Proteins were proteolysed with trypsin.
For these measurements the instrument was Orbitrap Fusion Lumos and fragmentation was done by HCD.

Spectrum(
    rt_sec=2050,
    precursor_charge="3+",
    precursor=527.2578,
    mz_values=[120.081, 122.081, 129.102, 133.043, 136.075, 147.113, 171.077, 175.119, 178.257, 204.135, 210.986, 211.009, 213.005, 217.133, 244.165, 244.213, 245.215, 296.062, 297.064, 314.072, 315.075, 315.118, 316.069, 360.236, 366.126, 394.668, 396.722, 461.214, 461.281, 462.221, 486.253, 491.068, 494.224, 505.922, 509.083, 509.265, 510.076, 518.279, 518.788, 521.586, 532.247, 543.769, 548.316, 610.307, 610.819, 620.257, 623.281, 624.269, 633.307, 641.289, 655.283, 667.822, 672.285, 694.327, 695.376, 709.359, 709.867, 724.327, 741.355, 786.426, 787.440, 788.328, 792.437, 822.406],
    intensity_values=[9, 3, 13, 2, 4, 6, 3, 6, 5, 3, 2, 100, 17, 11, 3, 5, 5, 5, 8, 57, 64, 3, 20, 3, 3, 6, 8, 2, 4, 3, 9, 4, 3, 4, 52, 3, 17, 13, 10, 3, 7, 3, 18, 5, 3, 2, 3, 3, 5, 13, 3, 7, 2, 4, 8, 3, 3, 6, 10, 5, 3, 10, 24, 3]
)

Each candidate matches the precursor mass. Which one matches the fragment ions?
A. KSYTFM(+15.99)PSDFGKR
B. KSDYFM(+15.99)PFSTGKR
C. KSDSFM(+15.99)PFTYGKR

B

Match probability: 0.99
Peak labels: 175.119 [y(1) +R] | 360.236 [y(3) +GK] | 461.281 [y(4) +T] | 548.316 [y(5) +S] | 792.437 [y(7) +PF] | 396.722 [y(7)^2+] | 543.769 [y(9)^2+ +FM(+15.99)] | 494.224 [b(4)] | 641.289 [b(5) +F] | 788.328 [b(6) +M(+15.99)] | 394.668 [b(6)^2+] | 623.281 [b(5)-H2O] | 624.269 [b(5)-NH3] | 724.327 [b(6)-CH4SO] | 694.327 [b(12)-H2O^2+] | 505.922 [precursor-CH4SO^3+] | 521.586 [precursor-NH3^3+] | 120.081 [Imm-F] | 136.075 [Imm-Y]